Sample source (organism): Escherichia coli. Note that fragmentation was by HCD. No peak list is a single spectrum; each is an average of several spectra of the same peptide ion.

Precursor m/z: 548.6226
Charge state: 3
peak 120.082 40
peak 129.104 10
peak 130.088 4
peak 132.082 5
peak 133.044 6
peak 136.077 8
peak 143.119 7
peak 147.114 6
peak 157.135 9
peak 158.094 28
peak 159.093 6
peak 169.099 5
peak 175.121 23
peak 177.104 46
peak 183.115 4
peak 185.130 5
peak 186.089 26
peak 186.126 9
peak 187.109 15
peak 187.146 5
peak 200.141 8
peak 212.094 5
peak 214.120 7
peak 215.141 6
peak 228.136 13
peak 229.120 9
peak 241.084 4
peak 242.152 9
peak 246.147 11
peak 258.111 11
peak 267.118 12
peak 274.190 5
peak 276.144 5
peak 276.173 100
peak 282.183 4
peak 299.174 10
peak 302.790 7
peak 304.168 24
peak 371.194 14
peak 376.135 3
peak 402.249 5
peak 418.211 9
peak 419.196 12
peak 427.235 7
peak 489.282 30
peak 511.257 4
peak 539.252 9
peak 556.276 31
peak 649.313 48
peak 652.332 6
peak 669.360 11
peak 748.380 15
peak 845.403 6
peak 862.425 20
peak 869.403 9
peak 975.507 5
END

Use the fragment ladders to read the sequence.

From precursor m/z 548.6226 and charge 3+, the neutral mass comes to 1642.846 Da.

The y series goes from the C-terminus, and its starting value is water plus a proton (19.018):
y1 175.121: +156.103 = R
y2 274.190: +99.069 = V
y3 402.249: +128.059 = Q
y4 489.282: +87.033 = S
y? 649.313: +160.031 = a gap that could be C + G
y? 748.380: +99.067 = V
y? 862.425: +114.045 = N
y? 975.507: +113.082 = L/I
Taking the last y ion from MH+ leaves 668.35 = an open gap

b series from the N-terminal end, starting value H+ (1.007):
b2 186.089: +185.082 = a gap that could be A + N, or G + Q
b3 299.174: +113.085 = L/I
b4 427.235: +128.061 = Q
b5 556.276: +129.041 = E
b6 669.360: +113.084 = L/I

Sequence with mass gaps: [185.082 Da]LQELLNV[160.031 Da]SQVR. I and L are not distinguished.

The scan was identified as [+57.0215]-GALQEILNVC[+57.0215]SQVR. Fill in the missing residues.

- [+57.0215]-GA: calculated 185.080, observed 185.082
- C[+57.0215]: calculated 160.031, observed 160.031
Its calculated mass is 1642.846 Da, and the precursor gives 1642.846.

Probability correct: 99%
Fragment ions:
133.044  Imm-C(cam)
158.094  a(2)
175.121  y(1)
186.089  b(2)
274.190  y(2)
299.174  b(3)
371.194  internal LQE
376.135  internal C[+57.0215]SQ
402.249  y(3)
427.235  b(4)
489.282  y(4)
539.252  b(5)-NH3
556.276  b(5)
649.313  y(5)
652.332  b(6)-NH3
669.360  b(6)
748.380  y(6)
845.403  y(7)-NH3
862.425  y(7)
975.507  y(8)